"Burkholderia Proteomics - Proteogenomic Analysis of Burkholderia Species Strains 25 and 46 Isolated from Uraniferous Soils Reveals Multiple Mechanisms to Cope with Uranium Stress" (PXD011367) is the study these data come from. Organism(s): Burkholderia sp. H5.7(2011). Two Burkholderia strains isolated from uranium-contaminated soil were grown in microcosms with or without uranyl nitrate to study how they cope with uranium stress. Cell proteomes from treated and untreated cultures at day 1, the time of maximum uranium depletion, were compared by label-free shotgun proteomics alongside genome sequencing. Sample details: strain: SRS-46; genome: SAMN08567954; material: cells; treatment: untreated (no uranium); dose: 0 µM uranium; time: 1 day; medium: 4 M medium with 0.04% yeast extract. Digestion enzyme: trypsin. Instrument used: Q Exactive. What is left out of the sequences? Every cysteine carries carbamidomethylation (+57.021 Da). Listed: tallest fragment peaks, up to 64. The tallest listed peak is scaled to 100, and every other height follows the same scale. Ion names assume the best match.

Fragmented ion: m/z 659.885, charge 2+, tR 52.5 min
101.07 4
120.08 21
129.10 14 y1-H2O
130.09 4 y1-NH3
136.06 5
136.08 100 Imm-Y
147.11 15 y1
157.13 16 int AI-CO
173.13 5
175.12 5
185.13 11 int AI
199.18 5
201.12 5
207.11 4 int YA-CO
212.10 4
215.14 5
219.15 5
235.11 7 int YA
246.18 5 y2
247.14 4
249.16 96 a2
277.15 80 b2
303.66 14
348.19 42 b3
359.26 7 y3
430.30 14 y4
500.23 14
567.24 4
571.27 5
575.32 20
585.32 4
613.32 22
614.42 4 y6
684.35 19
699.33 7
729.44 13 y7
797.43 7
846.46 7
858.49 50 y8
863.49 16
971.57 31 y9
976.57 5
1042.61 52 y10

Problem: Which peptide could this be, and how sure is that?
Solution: LYAIEDALALVK
Confidence: 99%

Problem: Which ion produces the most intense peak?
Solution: m/z 136.08 corresponds to Imm-Y, i.e. the immonium ion of tyrosine.

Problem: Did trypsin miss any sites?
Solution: No site was missed.

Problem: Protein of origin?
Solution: Large ribosomal subunit protein uL1 (rplA, A0AAW3N8T4, Burkholderia ubonensis), residues 20 to 31.

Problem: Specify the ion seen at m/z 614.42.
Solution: At m/z 614.42 the ion is y6, which denotes the last 6 residues (ALALVK), charge 1+.